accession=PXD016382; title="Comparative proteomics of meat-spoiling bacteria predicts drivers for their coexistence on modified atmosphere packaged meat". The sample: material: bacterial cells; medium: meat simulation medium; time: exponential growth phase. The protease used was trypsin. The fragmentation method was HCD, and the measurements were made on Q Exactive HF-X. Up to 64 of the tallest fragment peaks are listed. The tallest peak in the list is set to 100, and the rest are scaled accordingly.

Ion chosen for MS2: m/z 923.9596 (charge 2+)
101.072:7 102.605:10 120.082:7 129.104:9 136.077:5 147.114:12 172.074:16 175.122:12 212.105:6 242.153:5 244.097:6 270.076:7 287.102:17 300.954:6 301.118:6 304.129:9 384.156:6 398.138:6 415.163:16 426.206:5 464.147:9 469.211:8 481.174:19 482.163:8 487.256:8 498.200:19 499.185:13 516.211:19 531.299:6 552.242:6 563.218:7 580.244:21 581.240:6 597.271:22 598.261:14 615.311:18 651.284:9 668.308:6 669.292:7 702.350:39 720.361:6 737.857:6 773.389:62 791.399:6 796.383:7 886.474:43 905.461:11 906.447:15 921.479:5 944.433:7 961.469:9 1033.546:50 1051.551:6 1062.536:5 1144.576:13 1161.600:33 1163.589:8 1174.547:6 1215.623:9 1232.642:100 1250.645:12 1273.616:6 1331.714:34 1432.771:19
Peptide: NGDQTVAQFIASQN[-17.0265]GSVK (prob. 60%) / NGDQTVAQFIASQ[-17.0265]NGSVK (prob. 5%)
These differ only in where the modification sits.
Measured neutral mass: 1845.905 Da
What each peak is, taking the likeliest candidate:
101.072 7 Q immonium
102.605 10 unknown
120.082 7 F immonium
129.104 9 y1-18
136.077 5 unknown
147.114 12 y1
172.074 16 b2
175.122 12 unknown
212.105 6 unknown
242.153 5 unknown
244.097 6 int(DQ)
270.076 7 b3-17
287.102 17 b3
300.954 6 unknown
301.118 6 int(GDQ)
304.129 9 unknown
384.156 6 int(ASQN[-17.0265])
398.138 6 b4-17
415.163 16 b4
426.206 5 unknown
464.147 9 unknown
469.211 8 unknown
481.174 19 unknown
482.163 8 unknown
487.256 8 y5
498.200 19 b5-18
499.185 13 b5-17
516.211 19 b5
531.299 6 unknown
552.242 6 unknown
563.218 7 unknown
580.244 21 unknown
581.240 6 unknown
597.271 22 b6-18
598.261 14 unknown
615.311 18 y6
651.284 9 unknown
668.308 6 b7-18
669.292 7 b7-17
702.350 39 y7
720.361 6 unknown
737.857 6 unknown
773.389 62 y8
791.399 6 unknown
796.383 7 unknown
886.474 43 y9
905.461 11 unknown
906.447 15 unknown
921.479 5 unknown
944.433 7 unknown
961.469 9 unknown
1033.546 50 y10
1051.551 6 unknown
1062.536 5 unknown
1144.576 13 y11-17
1161.600 33 y11
1163.589 8 unknown
1174.547 6 unknown
1215.623 9 y12-17
1232.642 100 y12
1250.645 12 unknown
1273.616 6 unknown
1331.714 34 y13
1432.771 19 y14